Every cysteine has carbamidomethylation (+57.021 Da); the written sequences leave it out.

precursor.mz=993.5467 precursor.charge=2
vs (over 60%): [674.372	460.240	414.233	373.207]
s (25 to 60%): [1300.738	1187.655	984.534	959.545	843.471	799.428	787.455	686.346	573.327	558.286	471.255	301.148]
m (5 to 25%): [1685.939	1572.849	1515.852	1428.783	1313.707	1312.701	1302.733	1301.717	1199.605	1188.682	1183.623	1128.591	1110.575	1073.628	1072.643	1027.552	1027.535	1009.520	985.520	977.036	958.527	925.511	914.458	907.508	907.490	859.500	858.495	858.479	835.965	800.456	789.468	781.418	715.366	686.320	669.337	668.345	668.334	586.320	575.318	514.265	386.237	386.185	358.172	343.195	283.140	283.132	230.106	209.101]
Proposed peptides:
1. ATQIGSQIDLTAITLSPEK (prob. 99%)
Mods: none
Mass error: +5.4 ppm
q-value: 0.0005
Protein match: 4Fe-4S ferredoxin-type domain-containing protein (NEF87_001208, A0ABY6HN34)
Protein positions: 6-24
Observed mass: 1985.079 Da
Residues whose order the peaks leave open: A1-T2, P17-K19
Fragment ions:
b3-H2O: 283.14
b3: 301.15
int TQI: 343.20
y3: 373.21
a4: 386.24
b4: 414.23
y4: 460.24
b5: 471.26
b6: 558.29
y5: 573.33
b7-H2O: 668.33
y6: 674.37
b7: 686.35
b8-H2O: 781.42
y7: 787.46
b8: 799.43
y16^2: 843.47
y8: 858.50
y17^2: 907.51
b9: 914.46
y9: 959.55
precursor-H2O^2: 984.53
b10-H2O: 1009.52
b10: 1027.54
y10: 1072.64
b11-H2O: 1110.58
b11: 1128.59
y11: 1187.66
b12: 1199.61
y12: 1300.74
b13: 1312.70
b13 M+1: 1313.71
y13: 1428.78
y14: 1515.85
y15: 1572.85
y16: 1685.94

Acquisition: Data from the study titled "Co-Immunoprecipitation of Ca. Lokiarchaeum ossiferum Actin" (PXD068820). Species sampled: Candidatus Lokiarchaeum ossiferum. Recorded for this sample: material: formaldehyde-crosslinked cell lysate; treatment: IgG beads (control); extract: immunoprecipitation, on-bead digest. For digestion, trypsin was used. Spectra were acquired on timsTOF HT.